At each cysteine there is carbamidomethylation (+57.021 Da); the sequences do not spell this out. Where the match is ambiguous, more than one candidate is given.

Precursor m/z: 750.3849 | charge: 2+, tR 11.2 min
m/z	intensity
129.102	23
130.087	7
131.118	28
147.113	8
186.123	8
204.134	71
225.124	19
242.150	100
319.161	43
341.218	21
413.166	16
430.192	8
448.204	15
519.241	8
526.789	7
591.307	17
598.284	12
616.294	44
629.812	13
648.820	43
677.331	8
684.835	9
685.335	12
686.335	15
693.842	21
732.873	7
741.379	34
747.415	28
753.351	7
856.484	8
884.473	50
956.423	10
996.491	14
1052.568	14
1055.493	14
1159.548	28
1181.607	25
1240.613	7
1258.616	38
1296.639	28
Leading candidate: IQVYSRHPAEN(+0.98)GK
Estimated confidence: good
PTMs: deamidation on N11; Calculated mass: 1498.7528 Da; Mass error: +1.6 ppm; Bond coverage: 11 of 12; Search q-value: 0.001; Protein: Beta-2-microglobulin (B2M, P61769); Protein positions: 27-39; Organism: Homo sapiens; Residues whose order the peaks leave open: S5-R6
Fragment assignments: 129.102 [y1-H2O+], 130.087 [y1-NH3+], 147.113 [y1+], 186.123 [y2-H2O+], 204.134 [y2+], 225.124 [b2-NH3+], 242.150 [b2+], 319.161 [y3+], 341.218 [b3+], 413.166 [internal PAEN(+0.98)], 430.192 [y4-H2O+], 448.204 [y4+], 519.241 [y5+], 526.789 [b9++], 598.284 [y6-H2O+], 616.294 [y6+], 629.812 [y11++], 648.820 [b11++], 677.331 [b12++], 684.835 [y12-H2O++], 685.335 [y12-NH3++], 693.842 [y12++], 741.379 [precursor-H2O++], 747.415 [b6+], 753.351 [y7+], 856.484 [a7+], 884.473 [b7+], 996.491 [y9+], 1052.568 [b9+], 1159.548 [y10+], 1181.607 [b10+], 1240.613 [y11-H2O+], 1258.616 [y11+], 1296.639 [b11+]

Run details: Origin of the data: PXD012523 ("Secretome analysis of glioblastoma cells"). Source organism: Homo sapiens. Conditions of this sample: strain: LN308 glioblastoma cell line; material: conditioned medium (secretome); medium: serum-free DMEM; extract: ethanol-precipitated proteins, tryptic digest. Peptides were produced with trypsin as the protease. Which instrument and fragmentation? Q Exactive and HCD.